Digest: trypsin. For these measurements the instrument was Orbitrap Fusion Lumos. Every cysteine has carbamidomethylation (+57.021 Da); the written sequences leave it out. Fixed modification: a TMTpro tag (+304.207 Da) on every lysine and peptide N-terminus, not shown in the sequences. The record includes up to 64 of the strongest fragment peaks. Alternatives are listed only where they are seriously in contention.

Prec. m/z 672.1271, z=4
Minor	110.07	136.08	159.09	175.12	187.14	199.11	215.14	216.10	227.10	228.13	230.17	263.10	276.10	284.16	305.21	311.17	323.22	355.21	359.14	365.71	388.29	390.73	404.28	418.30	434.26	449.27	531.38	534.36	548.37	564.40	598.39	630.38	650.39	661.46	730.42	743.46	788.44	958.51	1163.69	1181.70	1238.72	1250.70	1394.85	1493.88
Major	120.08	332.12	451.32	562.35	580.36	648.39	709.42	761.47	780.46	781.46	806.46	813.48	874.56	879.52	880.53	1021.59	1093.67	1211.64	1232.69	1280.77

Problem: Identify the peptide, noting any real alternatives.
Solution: EITLLM(+15.99)QTLNTLSTPEEK (very strong)

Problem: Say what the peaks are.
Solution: internal IT-CO (187.14); internal TP (199.11); internal IT (215.14); internal NT (216.10); internal PE (227.10); internal LN (228.13); internal M(+15.99)Q (276.10); tag ion (305.21); b1 (434.26); y1 (451.32); y2-H2O (562.35); y2 (580.36); b3-H2O (630.38); b3 (648.39); b4-H2O (743.46); b4 (761.47); y4-H2O (788.44); y4 (806.46); b5 (874.56); b6 (1021.59); b8-H2O (1232.69); b8 (1250.70)

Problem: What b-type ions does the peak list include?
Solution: b1, b3, b4, b5, b6 and b8.